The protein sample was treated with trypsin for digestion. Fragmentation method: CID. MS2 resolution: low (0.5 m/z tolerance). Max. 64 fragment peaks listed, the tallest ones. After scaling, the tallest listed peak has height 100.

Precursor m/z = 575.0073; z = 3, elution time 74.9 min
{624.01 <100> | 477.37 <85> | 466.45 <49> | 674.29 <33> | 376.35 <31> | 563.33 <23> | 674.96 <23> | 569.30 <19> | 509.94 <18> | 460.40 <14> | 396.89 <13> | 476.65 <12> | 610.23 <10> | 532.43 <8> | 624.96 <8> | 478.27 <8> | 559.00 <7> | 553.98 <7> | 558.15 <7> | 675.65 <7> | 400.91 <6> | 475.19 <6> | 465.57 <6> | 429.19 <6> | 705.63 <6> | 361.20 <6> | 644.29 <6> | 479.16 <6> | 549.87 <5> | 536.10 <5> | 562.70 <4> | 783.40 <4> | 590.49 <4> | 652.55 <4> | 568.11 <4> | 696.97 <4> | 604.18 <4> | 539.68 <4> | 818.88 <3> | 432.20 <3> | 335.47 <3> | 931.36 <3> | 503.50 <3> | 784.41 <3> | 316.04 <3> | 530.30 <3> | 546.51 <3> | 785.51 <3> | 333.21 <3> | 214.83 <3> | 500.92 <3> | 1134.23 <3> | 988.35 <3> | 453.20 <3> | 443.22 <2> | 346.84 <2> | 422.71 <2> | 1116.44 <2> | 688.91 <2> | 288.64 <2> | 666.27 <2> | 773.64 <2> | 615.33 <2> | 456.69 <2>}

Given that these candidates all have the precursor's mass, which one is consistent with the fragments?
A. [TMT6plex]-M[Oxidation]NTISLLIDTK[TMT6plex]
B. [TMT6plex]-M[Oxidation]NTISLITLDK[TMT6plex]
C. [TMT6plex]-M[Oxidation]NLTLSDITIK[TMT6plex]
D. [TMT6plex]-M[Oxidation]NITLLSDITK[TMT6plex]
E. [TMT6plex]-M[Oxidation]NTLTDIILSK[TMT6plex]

Option D. The matched b and y ions number 8 for A, 8 for B, 8 for C, 11 for D and 5 for E.

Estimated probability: 99%
Annotation: b9(2+) at 624.01 | y2 at 477.37 | b6(2+) at 466.45 | y10(2+) at 674.29 | y1 at 376.35 | precursor-H2O(3+) at 569.30 | y7(2+) or b7(2+) at 509.94 | y2-NH3 at 460.40 | y5(2+) at 396.89 | y2 isotope at 478.27 | y3 at 590.49